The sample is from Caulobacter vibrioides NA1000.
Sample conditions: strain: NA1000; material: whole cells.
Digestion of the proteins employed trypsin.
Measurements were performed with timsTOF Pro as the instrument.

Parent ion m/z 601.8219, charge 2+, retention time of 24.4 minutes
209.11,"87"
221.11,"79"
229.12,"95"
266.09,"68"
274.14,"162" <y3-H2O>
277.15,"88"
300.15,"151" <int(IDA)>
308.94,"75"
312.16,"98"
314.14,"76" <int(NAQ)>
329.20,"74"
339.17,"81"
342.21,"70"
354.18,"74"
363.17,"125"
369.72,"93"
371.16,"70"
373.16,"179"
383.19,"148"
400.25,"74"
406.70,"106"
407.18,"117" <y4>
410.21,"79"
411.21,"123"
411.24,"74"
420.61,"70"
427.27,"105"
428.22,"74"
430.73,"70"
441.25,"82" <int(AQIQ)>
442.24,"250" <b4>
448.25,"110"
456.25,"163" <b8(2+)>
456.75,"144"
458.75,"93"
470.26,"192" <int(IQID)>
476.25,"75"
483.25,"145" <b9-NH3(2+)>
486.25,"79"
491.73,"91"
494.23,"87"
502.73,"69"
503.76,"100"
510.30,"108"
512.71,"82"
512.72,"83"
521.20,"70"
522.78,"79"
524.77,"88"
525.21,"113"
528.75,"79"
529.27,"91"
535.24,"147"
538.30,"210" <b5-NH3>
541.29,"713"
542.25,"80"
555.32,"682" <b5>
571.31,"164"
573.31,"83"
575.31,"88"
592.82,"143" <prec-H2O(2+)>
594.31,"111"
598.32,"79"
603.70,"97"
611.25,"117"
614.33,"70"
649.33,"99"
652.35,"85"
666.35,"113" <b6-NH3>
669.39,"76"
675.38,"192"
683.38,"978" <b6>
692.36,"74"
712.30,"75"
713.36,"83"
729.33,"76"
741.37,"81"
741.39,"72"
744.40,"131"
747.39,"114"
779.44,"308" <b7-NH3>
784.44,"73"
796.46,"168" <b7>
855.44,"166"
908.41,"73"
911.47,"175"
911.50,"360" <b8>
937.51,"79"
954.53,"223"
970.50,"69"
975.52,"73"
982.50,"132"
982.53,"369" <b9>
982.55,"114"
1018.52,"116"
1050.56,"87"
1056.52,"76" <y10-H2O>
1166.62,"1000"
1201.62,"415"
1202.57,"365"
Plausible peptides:
1) KNAQIQIDATT (prob. 99%)
Modified residues: none; Formula: C50H87N15O19; Calculated mass: 1201.6303 Da; Protein's organism: Caulobacter vibrioides; Peptide ends: one end was not made by the enzyme